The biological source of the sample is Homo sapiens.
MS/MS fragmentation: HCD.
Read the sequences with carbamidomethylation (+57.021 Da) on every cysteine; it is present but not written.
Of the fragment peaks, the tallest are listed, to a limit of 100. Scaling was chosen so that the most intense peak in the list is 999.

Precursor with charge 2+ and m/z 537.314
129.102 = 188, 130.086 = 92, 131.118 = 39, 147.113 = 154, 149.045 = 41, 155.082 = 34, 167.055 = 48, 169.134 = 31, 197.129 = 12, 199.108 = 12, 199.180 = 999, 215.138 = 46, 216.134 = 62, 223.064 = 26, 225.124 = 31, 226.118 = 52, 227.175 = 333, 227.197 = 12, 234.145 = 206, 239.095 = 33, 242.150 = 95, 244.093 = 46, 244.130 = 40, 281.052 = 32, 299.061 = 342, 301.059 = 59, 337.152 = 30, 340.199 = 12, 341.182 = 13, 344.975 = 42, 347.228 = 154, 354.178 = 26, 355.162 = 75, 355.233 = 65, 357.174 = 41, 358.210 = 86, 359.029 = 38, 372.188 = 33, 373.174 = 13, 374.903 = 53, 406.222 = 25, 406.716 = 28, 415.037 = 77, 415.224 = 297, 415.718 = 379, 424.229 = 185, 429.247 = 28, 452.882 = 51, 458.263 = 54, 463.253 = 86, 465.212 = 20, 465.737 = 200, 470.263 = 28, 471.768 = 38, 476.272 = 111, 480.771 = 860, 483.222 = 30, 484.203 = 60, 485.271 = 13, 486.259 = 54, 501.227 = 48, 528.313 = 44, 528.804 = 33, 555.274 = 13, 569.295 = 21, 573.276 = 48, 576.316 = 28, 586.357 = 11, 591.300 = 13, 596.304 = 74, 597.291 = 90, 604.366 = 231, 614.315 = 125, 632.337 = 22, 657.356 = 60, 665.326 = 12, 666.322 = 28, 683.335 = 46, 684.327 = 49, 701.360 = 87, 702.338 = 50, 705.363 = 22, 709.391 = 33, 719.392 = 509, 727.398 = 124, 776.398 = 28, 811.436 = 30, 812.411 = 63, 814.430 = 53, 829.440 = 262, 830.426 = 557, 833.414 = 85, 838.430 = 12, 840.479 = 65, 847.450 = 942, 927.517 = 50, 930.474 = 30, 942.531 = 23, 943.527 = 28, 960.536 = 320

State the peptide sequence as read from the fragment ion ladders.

From precursor m/z 537.314 and charge 2+, the neutral mass comes to 1072.613 Da.

With water plus a proton (19.018) as the starting point, the y ladder from the C-terminus reads:
y1 147.113: +128.095 = K
y2 234.145: +87.032 = S
y3 347.228: +113.083 = L/I
y4 476.272: +129.044 = E
y5 604.366: +128.094 = K
y6 719.392: +115.026 = D
y7 847.450: +128.058 = Q
y8 960.536: +113.086 = L/I
Step from the last y ion to MH+: 113.08 = L/I

The b ladder begins at 1.007 (a proton) and is read from the N-terminus:
b2 227.175: +226.168 = possibly L/I + L/I
b3 355.233: +128.058 = Q
b4 470.263: +115.030 = D
b6 727.398: +257.135 = a gap (could be A + W, or E + K, or R + T, in either order)
b7 840.479: +113.081 = L/I
b8 927.517: +87.038 = S
How far from the last b ion to MH+ minus water? 128.09 = K

The sequence assigned to this spectrum is ILQDKELSK, and its computed mass is 1072.613 Da. The masses do not tell L from I, so that choice is not read from the ladders.

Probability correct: 0.99
Fragment matches:
129.10 → y1-H2O
130.09 → y1-NH3
147.11 → y1
199.18 → a2
216.13 → y2-H2O
227.18 → b2
234.15 → y2
242.15 → LQ internal
244.09 → QD internal
244.13 → DK internal
347.23 → y3
355.16 → DKE-H2O internal
355.23 → b3
357.17 → LQD internal
372.19 → QDK internal
373.17 → DKE internal
415.22 → y7-H2O++
415.72 → y7-NH3++
424.23 → y7++
458.26 → y4-H2O
470.26 → b4
471.77 → y8-H2O++
476.27 → y4
480.77 → y8++
485.27 → LQDK internal
501.23 → QDKE internal
528.31 → parent-H2O++
528.80 → parent-NH3++
586.36 → y5-H2O
604.37 → y5
709.39 → b6-H2O
719.39 → y6
727.40 → b6
829.44 → y7-H2O
830.43 → y7-NH3
840.48 → b7
847.45 → y7
927.52 → b8
942.53 → y8-H2O
960.54 → y8